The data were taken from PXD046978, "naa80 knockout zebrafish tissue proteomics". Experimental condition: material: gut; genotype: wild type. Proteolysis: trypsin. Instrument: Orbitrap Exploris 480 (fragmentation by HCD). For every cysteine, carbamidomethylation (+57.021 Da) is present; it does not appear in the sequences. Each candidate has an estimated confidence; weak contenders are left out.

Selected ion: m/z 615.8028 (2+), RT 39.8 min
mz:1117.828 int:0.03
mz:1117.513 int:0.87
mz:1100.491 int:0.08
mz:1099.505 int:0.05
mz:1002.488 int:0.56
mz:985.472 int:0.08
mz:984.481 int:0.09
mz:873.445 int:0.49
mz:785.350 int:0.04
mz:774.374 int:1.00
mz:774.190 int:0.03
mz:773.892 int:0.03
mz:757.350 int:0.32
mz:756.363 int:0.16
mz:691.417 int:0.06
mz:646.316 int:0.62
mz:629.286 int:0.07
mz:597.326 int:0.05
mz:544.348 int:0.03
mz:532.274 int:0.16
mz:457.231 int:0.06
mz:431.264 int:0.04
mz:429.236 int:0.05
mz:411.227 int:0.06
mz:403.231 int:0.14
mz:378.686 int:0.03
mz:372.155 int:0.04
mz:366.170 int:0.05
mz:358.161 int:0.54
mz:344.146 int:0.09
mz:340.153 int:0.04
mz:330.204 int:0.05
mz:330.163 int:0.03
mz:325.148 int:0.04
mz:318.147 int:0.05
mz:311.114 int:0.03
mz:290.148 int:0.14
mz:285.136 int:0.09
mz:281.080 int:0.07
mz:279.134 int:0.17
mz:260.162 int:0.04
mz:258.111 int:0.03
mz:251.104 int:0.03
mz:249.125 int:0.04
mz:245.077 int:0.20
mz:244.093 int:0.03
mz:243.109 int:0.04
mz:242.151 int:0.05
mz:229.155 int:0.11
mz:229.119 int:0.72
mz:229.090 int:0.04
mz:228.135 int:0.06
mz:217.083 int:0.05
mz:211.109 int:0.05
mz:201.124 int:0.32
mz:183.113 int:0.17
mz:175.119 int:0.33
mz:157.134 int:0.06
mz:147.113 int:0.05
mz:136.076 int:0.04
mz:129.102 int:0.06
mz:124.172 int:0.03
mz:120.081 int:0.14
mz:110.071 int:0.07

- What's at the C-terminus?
  Arginine, written R.

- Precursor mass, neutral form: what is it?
  Multiplying (m/z − 1.00728) by 2 gives a neutral mass of 1229.591 Da.

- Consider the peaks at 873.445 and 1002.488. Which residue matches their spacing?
  Observed 129.043, residue mass 129.043, matched to glutamate (E).

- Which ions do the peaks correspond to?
  y1+ +R at 175.12, y2+ +D at 290.15, y3+ +I at 403.23, y4+ +E at 532.27, y5+ +N at 646.32, y6+ +Q at 774.37, y7+ +V at 873.45, y8+ +E at 1002.49, y9+ +D at 1117.51, b2+ +ID at 229.12, b3+ +E at 358.16, b4+ +V at 457.23, y5-NH3+ at 629.29, y6-H2O+ at 756.36, y6-NH3+ at 757.35, y6-H2O++ at 378.69, y8-H2O+ at 984.48, y9-H2O+ at 1099.51, y9-NH3+ at 1100.49, b2-H2O+ at 211.11, b3-H2O+ at 340.15, a2+ at 201.12, a3+ at 330.16, a4+ at 429.24, DE-CO internal at 217.08, VQ internal at 228.14, QN internal at 243.11, NE internal at 244.09, DE internal at 245.08, DEV internal at 344.15, QNE internal at 372.16

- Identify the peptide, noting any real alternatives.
  IDEVQNEIDR
Est. probability: 99%
Other contenders: -

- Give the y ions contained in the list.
  y1, y2, y3, y4, y5, y6, y7, y8 and y9.

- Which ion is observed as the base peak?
  The ion at m/z 774.374 is y6+, corresponding to the last 6 residues (QNEIDR), charge 1+.